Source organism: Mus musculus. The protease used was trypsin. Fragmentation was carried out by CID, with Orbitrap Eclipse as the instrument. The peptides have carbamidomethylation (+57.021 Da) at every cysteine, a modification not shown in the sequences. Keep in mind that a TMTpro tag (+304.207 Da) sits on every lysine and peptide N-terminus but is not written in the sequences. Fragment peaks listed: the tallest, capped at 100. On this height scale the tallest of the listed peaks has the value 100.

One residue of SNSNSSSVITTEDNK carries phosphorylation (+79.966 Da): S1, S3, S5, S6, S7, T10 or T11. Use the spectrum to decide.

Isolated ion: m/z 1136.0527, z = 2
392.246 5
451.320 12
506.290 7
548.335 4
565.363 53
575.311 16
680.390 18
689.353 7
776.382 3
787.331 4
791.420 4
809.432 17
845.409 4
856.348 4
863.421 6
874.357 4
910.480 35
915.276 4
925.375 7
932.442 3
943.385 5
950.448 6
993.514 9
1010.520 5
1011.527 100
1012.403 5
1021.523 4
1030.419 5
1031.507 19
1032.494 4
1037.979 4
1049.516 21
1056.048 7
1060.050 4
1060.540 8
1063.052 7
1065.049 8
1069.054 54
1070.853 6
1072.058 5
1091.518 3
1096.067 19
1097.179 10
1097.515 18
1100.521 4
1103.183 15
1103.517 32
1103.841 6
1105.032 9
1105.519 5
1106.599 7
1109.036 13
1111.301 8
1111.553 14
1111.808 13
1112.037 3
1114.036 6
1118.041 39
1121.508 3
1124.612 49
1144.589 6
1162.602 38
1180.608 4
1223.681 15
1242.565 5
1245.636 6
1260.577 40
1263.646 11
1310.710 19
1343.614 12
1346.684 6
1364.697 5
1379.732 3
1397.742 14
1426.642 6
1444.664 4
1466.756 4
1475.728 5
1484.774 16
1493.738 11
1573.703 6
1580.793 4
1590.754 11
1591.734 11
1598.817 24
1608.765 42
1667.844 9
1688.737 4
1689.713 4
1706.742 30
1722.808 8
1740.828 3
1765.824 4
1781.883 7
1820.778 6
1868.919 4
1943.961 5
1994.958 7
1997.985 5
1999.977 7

Ion(s) b1 at 392.246, b2 at 506.290 and y13 at 1765.824: match for S3, no match for S1. Fits S3, not S5: b4 at 787.331, y11 at 1484.774 and y12 at 1598.817. A modification at S3 accounts for y10 at 1397.742, y11 at 1484.774 and y12 at 1598.817, whereas one at S6 does not. The modification is located at S3, i.e. SNS(+79.97)NSSSVITTEDNK.

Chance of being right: 0.99
Fragment assignments:
  451.320 y1
  565.363 y2
  680.390 y3
  809.432 y4
  910.480 y5
  1011.527 y6
  1124.612 y7
  1223.681 y8
  1310.710 y9
  1397.742 y10
  1484.774 y11
  1598.817 y12
  1765.824 y13
  392.246 b1
  506.290 b2
  787.331 b4
  874.357 b5
  1260.577 b9
  1706.742 b13
  1820.778 b14
  548.335 y2-NH3
  791.420 y4-H2O
  993.514 y6-H2O
  1106.599 y7-H2O
  1379.732 y10-H2O
  1466.756 y11-H2O
  1667.844 y13-H3PO4
  1781.883 y14-H3PO4
  575.311 b3-H3PO4
  689.353 b4-H3PO4
  776.382 b5-H3PO4
  856.348 b5-H2O
  863.421 b6-H3PO4
  943.385 b6-H2O
  950.448 b7-H3PO4
  1030.419 b7-H2O
  1049.516 b8-H3PO4
  1162.602 b9-H3PO4
  1242.565 b9-H2O
  1263.646 b10-H3PO4
  1343.614 b10-H2O
  1364.697 b11-H3PO4
  1444.664 b11-H2O
  1493.738 b12-H3PO4
  1573.703 b12-H2O
  1608.765 b13-H3PO4
  1688.737 b13-H2O
  1689.713 b13-NH3
  1722.808 b14-H3PO4